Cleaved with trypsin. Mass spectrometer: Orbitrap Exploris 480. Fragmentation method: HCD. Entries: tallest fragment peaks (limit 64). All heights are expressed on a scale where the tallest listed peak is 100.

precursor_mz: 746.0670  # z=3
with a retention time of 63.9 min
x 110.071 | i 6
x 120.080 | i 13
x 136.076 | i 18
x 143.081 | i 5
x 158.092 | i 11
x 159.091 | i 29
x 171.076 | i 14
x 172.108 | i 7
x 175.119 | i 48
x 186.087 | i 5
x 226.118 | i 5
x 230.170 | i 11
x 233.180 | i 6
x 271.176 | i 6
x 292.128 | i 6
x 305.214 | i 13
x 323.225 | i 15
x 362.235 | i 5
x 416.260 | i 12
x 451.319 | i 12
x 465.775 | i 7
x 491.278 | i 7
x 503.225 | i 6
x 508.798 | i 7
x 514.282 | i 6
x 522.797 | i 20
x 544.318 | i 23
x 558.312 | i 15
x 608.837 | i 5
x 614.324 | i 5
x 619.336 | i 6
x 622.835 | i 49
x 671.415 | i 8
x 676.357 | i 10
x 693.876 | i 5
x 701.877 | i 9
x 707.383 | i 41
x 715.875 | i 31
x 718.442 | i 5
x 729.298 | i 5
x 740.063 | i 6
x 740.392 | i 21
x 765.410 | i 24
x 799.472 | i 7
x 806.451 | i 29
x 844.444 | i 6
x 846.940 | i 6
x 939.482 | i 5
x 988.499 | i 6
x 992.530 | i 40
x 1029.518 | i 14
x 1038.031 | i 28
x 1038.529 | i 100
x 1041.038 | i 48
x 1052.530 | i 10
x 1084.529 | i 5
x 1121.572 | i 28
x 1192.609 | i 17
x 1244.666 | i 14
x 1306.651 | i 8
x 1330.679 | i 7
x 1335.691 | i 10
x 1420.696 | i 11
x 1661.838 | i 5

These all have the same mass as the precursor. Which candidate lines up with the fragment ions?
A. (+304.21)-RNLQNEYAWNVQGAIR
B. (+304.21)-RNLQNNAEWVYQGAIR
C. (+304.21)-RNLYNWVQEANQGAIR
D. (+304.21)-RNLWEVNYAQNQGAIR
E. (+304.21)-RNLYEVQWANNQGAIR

(+304.21)-RNLQNNAEWVYQGAIR (B). For the b and y ions, the match counts are 10 for A, 20 for B, 6 for C, 7 for D and 7 for E.

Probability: 99%
Explained peaks:
b8++ 622.835
y1 175.119
y6 707.383
y8 992.530
b9++ 715.875
y7 806.451
imm(W) 159.091
y9 1121.572
b10++ 765.410
y5 544.318
prec-NH3+++ 740.392
b6++ 522.797
imm(Y) 136.076
y10 1192.609
b7++ 558.312
b8 1244.666
cleaved tag 305.214
y4 416.260
y1-NH3 158.092
y12 1420.696
b3-NH3 671.415
y11 1306.651
b5++ 465.775
b4-NH3 799.472
b6-NH3++ 514.282
y2-NH3 271.176
internal-YQ 292.128
b11++ 846.940
prec-H2O+++ 740.063
internal-NA 186.087
y14 1661.838
b13++ 939.482
b8-NH3++ 614.324